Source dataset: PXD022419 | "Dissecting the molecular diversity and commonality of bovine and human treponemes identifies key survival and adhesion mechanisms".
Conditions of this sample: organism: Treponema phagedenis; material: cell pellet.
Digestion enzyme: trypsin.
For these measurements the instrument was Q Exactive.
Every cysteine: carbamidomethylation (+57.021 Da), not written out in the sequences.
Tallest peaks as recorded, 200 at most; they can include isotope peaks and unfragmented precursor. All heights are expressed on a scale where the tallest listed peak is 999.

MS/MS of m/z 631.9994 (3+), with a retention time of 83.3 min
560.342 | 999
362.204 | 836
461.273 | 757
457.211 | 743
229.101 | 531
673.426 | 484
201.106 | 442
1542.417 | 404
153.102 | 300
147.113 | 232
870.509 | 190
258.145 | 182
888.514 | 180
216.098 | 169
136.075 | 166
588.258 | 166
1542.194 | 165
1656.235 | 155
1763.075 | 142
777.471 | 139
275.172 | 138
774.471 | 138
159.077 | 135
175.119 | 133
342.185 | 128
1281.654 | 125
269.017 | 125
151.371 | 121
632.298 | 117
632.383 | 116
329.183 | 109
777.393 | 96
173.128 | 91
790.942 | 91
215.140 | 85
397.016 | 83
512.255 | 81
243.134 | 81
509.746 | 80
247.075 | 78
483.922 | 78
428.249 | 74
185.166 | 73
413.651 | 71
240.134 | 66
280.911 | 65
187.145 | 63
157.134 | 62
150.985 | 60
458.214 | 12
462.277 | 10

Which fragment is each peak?
- 147.113: y1
- 159.077: b2
- 187.145: internal-TL-CO
- 201.106: internal-PM-CO
- 215.140: internal-TL
- 216.098: internal-NT
- 229.101: internal-PM
- 247.075: internal-DM
- 258.145: y2-NH3
- 275.172: y2
- 329.183: internal-NTL
- 342.185: internal-IPM
- 362.204: y3
- 428.249: internal-NTLV
- 457.211: internal-PMID
- 458.214: internal-PMID M+1
- 461.273: y4
- 462.277: y4 M+1
- 560.342: y5
- 673.426: y6
- 774.471: y7
- 870.509: y8-H2O
- 888.514: y8
- 1281.654: y11

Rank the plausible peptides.
TGIPMIDMFNTLVVSQK - almost certain

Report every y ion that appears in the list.
y1, y2, y3, y4, y5, y6, y7, y8 and y11.

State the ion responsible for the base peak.
The peak at m/z 560.342 is the ion y5, which here means the last 5 residues (VVSQK), charge 1+.

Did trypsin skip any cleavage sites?
No.

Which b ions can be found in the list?
b2.